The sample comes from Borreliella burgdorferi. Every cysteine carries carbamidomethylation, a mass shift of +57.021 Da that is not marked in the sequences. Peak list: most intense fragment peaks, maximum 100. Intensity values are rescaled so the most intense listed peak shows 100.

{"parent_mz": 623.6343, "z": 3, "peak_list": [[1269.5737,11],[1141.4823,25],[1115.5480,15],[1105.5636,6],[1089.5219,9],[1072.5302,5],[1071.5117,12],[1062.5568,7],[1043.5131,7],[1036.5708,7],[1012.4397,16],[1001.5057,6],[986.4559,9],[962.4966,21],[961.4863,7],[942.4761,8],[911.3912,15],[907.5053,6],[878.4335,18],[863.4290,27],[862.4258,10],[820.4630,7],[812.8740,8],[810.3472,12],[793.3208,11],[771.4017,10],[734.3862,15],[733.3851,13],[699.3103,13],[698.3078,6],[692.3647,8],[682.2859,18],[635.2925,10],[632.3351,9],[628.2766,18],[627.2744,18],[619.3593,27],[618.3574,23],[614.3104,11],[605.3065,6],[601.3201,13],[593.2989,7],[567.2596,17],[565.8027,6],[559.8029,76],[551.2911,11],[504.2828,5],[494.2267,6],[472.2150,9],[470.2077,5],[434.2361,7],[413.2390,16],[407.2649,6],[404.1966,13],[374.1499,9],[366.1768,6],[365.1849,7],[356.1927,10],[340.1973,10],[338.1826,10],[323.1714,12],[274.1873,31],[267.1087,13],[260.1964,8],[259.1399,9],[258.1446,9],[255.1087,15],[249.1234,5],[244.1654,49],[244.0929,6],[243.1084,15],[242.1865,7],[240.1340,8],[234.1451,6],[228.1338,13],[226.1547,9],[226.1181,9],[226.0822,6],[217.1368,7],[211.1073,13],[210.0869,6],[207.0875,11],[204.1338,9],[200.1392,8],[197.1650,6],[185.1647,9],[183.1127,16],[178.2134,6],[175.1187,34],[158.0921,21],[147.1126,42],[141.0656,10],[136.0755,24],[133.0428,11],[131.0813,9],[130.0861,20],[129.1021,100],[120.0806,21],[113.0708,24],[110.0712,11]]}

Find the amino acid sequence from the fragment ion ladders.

Taking the precursor at m/z 623.6343 with its charge of 3+, we get a neutral mass of 1867.881 Da.

y series, C-terminal residue first, counted from water plus a proton (19.018):
y1 147.1126: +128.0948 = K
y2 244.1654: +97.0528 = P
y3 404.1966: +160.0312 = C(+57.02)
y4 567.2596: +163.0630 = Y
y5 682.2859: +115.0263 = D
y6 810.3472: +128.0613 = Q
y7 911.3912: +101.0440 = T
y8 1012.4397: +101.0485 = T
y9 1141.4823: +129.0426 = E
y10 1269.5737: +128.0914 = K
From the final y ion to the full peptide (MH+): 599.31 = a gap, not read here

b ladder, starting at 1.007 for a proton, read from the N-terminus:
b2 228.1338: +227.1265 = possibly A + R, or L/I + N, or Q + V
b3 356.1927: +128.0589 = Q

Joining the ladders at b 356.1927 and y 1269.5737: 244.13 = possibly F + P, or L/I + M

From these steps alone: [gap 227.1265]Q[gap 244.13]KETTQDYCPK.

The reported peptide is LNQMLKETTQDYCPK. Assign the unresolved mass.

Gap 227.1265 -> LN (227.127)
Gap 244.13 -> ML (244.125)
Its calculated mass is 1867.881 Da, and the precursor gives 1867.881.

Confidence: 99%
Assigned peaks: y1 147.1126 | y2 244.1654 | y3 404.1966 | y4 567.2596 | y5 682.2859 | y6 810.3472 | y7 911.3912 | y8 1012.4397 | y9 1141.4823 | y10 1269.5737 | y10²⁺ 635.2925 | b2 228.1338 | b3 356.1927 | y1-H2O 129.1021 | y1-NH3 130.0861 | y2-H2O 226.1547 | y6-NH3 793.3208 | y13-NH3²⁺ 812.8740 | b2-NH3 211.1073 | b3-H2O 338.1826 | b4-NH3 470.2077 | a2 200.1392 | internal NQM 374.1499 | immonium C(cam) 133.0428 | immonium Y 136.0755